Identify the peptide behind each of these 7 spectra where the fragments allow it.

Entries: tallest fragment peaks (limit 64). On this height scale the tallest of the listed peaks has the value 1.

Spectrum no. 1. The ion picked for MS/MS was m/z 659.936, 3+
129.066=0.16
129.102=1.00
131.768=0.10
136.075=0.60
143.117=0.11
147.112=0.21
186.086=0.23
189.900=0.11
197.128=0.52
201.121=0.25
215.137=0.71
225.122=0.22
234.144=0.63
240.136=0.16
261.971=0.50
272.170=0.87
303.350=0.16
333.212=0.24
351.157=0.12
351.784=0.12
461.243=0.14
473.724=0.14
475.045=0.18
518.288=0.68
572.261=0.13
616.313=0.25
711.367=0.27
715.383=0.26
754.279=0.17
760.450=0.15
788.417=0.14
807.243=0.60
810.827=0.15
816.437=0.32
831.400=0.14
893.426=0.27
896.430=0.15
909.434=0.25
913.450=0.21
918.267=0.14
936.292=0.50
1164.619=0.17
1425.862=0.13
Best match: no peptide assigned

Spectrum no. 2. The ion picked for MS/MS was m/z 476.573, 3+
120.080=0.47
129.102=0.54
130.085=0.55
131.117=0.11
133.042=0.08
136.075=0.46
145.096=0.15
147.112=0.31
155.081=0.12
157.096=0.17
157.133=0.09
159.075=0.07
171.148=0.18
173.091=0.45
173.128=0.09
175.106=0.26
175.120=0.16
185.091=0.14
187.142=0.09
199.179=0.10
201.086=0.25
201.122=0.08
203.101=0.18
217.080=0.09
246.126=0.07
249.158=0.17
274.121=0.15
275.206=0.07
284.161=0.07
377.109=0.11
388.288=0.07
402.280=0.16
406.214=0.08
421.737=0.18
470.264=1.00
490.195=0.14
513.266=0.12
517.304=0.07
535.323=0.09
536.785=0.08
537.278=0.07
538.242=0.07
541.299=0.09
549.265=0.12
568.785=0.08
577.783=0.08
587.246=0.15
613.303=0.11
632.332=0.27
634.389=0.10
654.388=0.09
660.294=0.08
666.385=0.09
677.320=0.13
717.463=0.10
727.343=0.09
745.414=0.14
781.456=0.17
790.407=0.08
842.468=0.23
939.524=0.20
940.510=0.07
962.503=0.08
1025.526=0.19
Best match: unknown

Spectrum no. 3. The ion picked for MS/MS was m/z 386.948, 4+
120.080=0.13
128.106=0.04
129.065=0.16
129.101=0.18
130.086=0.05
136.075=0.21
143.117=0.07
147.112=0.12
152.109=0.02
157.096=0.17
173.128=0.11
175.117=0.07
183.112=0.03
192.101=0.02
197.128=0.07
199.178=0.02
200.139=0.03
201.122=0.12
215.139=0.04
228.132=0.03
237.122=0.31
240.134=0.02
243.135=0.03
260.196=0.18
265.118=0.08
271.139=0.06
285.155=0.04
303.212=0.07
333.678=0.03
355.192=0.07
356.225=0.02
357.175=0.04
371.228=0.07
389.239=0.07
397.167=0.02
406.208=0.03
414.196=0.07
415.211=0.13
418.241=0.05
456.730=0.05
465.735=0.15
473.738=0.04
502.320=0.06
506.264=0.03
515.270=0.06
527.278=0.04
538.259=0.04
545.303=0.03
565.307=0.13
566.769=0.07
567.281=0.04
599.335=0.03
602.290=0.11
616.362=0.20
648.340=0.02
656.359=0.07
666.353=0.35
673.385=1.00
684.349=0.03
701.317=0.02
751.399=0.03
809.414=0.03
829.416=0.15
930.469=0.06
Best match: VEIAGEHDKYLDR
Conf.: 90%
Alternative assignments: none
Ions assigned: {"175.12": "y1", "809.41": "y6", "473.74": "y7^2", "538.26": "y8^2", "566.77": "y9^2", "602.29": "y10^2", "201.12": "a2", "136.08": "imm Y"}

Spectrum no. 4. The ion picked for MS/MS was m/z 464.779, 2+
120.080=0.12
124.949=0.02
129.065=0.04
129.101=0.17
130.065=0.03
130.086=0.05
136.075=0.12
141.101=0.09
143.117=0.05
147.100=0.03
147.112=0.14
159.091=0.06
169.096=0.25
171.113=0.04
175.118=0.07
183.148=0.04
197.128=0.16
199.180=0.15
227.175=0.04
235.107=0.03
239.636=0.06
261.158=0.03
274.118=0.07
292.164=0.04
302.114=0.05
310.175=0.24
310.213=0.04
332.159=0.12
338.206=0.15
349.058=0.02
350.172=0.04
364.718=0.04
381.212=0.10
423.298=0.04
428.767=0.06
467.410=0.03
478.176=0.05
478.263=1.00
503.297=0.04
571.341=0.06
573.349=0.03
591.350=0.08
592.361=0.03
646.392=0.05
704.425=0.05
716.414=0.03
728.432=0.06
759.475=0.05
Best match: unidentified

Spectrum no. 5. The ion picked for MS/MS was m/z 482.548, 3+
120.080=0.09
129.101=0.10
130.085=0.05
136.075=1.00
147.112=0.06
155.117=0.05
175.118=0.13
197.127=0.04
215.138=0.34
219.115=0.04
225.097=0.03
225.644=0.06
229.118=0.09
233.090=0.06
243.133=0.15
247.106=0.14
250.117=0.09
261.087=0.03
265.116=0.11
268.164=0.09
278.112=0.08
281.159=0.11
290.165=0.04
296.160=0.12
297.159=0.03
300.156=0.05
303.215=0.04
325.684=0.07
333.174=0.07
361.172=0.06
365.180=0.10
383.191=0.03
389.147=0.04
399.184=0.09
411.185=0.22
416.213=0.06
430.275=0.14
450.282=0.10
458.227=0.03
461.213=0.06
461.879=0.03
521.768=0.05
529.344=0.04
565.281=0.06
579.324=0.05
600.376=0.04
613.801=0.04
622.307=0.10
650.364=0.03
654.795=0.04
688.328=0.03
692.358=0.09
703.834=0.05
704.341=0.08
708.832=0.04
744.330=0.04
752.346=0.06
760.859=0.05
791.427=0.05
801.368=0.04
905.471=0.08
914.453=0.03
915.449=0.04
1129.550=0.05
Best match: unassigned

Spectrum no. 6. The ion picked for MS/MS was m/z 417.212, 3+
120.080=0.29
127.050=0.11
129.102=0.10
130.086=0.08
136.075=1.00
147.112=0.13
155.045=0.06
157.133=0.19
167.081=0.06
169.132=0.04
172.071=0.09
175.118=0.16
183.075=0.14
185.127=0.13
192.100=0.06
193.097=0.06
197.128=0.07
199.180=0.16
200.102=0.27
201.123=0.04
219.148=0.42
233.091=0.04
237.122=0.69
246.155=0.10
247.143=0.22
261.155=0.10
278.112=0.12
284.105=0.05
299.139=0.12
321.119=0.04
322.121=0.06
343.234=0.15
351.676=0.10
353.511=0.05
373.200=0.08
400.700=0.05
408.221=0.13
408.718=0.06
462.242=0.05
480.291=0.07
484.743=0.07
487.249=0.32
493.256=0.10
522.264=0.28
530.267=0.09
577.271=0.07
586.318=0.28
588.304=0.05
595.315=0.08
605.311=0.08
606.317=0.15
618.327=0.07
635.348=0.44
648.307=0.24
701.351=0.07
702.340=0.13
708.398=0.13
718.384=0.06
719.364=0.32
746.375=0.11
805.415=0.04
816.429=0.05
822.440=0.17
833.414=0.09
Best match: TYYNLDHPVK
Conf.: 99%
Alternative assignments: none
Ions assigned: {"147.11": "y1", "343.23": "y3", "480.29": "y4", "595.32": "y5", "708.40": "y6", "822.44": "y7", "493.26": "y8^2", "129.10": "y1-H2O", "130.09": "y1-NH3", "805.42": "y7-NH3", "484.74": "y8-NH3^2", "237.12": "a2", "136.08": "imm Y"}

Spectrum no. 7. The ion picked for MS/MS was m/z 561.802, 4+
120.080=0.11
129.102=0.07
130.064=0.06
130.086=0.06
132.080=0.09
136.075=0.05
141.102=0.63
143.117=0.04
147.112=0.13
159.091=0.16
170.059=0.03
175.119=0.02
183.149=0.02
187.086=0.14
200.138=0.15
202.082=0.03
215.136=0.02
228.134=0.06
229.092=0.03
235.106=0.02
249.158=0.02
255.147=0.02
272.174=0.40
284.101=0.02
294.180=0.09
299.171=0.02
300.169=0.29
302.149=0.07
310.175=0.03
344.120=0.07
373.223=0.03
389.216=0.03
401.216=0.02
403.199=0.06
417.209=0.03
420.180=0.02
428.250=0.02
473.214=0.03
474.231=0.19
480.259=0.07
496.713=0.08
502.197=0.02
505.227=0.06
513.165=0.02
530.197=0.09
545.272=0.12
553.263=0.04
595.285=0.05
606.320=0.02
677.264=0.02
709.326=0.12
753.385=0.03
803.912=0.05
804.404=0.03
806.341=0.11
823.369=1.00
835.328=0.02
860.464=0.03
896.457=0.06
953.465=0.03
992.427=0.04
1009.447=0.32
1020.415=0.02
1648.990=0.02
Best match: not identified

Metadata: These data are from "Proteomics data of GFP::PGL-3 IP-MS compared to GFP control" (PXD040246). The sample derives from Caenorhabditis elegans. Experimental condition: material: embryos; treatment: heat stress (26 °C); extract: GFP-Trap immunoprecipitation. Peptides were generated by digestion with trypsin. Fragmentation by HCD; spectra measured on Orbitrap Exploris 480.